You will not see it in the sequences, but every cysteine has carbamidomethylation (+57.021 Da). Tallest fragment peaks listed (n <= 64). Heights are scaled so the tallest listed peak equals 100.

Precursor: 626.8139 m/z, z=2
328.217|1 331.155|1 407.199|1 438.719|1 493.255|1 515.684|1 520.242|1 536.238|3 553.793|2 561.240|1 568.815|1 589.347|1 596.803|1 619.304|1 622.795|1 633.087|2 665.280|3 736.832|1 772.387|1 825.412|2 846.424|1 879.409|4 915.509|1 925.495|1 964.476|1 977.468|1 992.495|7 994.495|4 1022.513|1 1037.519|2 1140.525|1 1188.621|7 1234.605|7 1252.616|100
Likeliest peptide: M(ox)ILK(hib)EEMEK, weak
Ion assignments:
y3: 407.199
y4: 536.238
y5: 665.280
y6: 879.409
y7: 992.495
b6: 846.424
b7: 977.468
precursor: 1252.616

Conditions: The sample was obtained from Mus musculus. Conditions of this sample: material: kidney. The proteins had been digested by trypsin. The spectra were recorded on timsTOF Pro. Fragment peaks have been charge-reduced to 1+ wherever their charge could be determined.